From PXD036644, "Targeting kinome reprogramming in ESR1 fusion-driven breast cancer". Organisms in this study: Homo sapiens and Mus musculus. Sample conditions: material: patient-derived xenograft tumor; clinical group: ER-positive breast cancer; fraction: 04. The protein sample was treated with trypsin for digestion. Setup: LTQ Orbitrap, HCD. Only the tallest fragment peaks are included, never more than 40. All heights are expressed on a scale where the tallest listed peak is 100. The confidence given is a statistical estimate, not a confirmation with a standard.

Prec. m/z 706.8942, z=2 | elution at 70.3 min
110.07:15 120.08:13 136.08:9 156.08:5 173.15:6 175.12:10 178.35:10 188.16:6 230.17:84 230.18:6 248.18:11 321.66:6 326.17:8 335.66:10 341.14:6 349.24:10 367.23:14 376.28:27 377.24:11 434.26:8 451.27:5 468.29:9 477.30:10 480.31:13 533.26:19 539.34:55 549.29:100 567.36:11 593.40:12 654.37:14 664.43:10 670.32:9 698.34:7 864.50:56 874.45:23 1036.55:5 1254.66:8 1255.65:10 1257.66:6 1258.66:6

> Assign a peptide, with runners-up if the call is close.
(tmt)-FGDPLDYK(tmt)
Reliability: 0.99
Other possibilities: none

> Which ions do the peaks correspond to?
549.29	b3
230.17	whole tag
864.50	y5
539.34	y2
376.28	y1
874.45	b6
654.37	y3
120.08	immonium F
377.24	b1
349.24	a1
136.08	immonium Y
326.17	int. DPL
434.26	b2
1036.55	y7

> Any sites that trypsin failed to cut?
Missed sites: 0.

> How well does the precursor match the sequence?
The error is -1.0 ppm relative to the theoretical m/z of 706.8949.

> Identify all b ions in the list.
b1, b2, b3 and b6.

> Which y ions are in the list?
y1, y2, y3, y5 and y7.